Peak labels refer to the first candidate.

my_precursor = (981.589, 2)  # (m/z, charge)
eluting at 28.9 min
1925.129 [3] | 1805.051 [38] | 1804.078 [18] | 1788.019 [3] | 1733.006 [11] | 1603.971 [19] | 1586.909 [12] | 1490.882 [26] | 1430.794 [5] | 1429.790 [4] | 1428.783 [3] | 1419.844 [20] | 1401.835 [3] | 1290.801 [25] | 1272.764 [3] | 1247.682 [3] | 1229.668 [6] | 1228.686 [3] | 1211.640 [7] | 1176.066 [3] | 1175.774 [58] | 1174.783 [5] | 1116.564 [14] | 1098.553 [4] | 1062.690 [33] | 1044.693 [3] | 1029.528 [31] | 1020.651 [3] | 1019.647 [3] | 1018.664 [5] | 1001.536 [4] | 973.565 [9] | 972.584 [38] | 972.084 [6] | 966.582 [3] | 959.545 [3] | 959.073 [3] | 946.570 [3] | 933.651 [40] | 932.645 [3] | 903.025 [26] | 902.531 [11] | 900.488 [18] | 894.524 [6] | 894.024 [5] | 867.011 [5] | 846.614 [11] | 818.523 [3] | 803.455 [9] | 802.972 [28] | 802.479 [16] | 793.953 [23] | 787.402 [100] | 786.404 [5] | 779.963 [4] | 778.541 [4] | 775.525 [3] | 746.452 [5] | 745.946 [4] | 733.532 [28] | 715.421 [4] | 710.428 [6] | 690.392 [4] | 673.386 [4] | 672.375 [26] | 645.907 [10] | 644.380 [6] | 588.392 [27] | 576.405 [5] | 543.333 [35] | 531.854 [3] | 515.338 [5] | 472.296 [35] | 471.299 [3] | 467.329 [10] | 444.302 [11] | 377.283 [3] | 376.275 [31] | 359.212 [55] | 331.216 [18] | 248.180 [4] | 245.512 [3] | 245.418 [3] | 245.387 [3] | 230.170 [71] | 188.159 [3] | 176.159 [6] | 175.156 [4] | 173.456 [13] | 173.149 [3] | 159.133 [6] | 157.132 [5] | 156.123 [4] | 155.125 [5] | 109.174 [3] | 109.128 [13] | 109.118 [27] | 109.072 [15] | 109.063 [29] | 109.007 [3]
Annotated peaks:
whole tag 230.17
a1 331.22
b1 359.21
y1 376.28
a2 444.30
b2 472.30
a3 515.34
y5++ 531.85
b3 543.33
y6++ 588.39
a4 644.38
y7++ 645.91
b4 672.38
y8++ 710.43
y2 733.53
y9++ 745.95
y9++ 13C 746.45
b5 787.40
b10++ 793.95
y10++ 802.48
y3 846.61
b6 900.49
y4 933.65
p-H2O++ 972.58
a7 1001.54
b7 1029.53
y5 1062.69
b8-H2O 1098.55
b8 1116.56
y6 1175.77
b9-H2O 1211.64
y7 1290.80
y8-H2O 1401.84
y8 1419.84
y9 1490.88
b10 1586.91
y10 1603.97
Likeliest peptide: [TMT6plex]-ELAEDIESLK[TMT6plex]K[TMT6plex]
Conf.: near certain, 99%
Could also be: none
Mods: a TMT 6/10/11-plex tag on the N-terminus, a TMT 6/10/11-plex tag on K10 and a TMT 6/10/11-plex tag on K11
Bond coverage: 10 of 10
Residues the ladder does not order: none

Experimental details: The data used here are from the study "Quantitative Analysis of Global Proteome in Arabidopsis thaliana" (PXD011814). Sample source (organism): Arabidopsis thaliana. The sample: material: seedling. Enzymatic digestion was performed using trypsin. The fragmentation method was HCD, and the measurements were made on Q Exactive.